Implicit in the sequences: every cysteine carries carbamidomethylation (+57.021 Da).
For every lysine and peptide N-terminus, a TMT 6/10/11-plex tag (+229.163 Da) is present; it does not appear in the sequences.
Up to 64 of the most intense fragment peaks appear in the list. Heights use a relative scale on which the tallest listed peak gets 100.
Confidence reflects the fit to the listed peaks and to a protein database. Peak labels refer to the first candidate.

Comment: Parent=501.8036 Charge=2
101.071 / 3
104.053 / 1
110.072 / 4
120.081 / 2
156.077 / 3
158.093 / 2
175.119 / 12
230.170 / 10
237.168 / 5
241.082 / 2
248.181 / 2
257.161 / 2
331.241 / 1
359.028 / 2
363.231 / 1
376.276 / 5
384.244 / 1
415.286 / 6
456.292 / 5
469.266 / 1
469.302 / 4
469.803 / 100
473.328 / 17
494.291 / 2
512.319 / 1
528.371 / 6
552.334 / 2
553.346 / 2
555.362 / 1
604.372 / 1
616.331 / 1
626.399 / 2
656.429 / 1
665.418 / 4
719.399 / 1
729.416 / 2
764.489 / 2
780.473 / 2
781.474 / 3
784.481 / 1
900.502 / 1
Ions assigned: 175.12 (y1 +R), 555.36 (y5), 626.40 (y6 +A), 616.33 (b4), 729.42 (b5 +L), 158.09 (y1-NH3), 257.16 (y2-NH3), 384.24 (b2-CH4SO), 552.33 (b4-CH4SO), 665.42 (b5-CH4SO), 764.49 (b6-CH4SO), 469.80 (p-CH4SO²⁺), 104.05 (imm(M)), 230.17 (cleaved tag)
Best candidate: M(+15.99)APALVR
Probability correct: 90%
Modified residues: oxidation on M1
Chemical formula: C41[13C]4H80N11[15N]O11S
Mass error: +3.2 ppm
Backbone bonds with an ion: 5 of 6
Organism: Oceanidesulfovibrio marinus
Precursor neutral mass: 1001.593 Da
Order taken from the database: P3-A4

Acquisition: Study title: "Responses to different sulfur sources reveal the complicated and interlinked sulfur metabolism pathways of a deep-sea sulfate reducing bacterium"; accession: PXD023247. In terms of species, the sample is from Oceanidesulfovibrio marinus. Recorded for this sample: run type: fraction series; strain: CS1; material: cells. Proteolytic enzyme: trypsin. Spectra were recorded on Q Exactive Plus using HCD fragmentation.